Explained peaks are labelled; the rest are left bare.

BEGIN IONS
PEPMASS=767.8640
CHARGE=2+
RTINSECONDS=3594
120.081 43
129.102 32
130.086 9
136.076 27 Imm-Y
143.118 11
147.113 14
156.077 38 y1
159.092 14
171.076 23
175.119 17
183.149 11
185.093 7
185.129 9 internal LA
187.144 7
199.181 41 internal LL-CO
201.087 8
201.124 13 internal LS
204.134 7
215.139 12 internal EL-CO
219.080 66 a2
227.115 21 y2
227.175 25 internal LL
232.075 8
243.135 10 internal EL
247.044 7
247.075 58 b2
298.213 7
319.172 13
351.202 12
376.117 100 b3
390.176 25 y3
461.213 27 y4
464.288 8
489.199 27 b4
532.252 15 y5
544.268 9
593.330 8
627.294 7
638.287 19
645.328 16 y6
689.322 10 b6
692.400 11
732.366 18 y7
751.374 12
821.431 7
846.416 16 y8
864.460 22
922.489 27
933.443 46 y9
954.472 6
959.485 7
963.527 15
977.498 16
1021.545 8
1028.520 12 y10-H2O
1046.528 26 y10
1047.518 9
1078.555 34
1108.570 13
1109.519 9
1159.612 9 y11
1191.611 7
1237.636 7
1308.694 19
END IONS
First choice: DMELLSNSLAAYAH
Certainty: 99%
Chemical formula: C66H103N17O23S
Precursor error: +0.1 ppm
Explained intensity: 56%
Backbone bonds with an ion: 12 of 13
Source protein: Protein eva-1 homolog B (EVA1B, Q9NVM1)
Protein positions: 7-20
Precursor neutral mass: 1533.713 Da
Cleavage: one end was not made by the enzyme
Order not shown by the fragments: D1-M2

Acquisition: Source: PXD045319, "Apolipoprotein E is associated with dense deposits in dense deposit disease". The material is from Homo sapiens. Sample details: material: laser-microdissected glomeruli (FFPE kidney biopsy). Proteolytic enzyme: trypsin.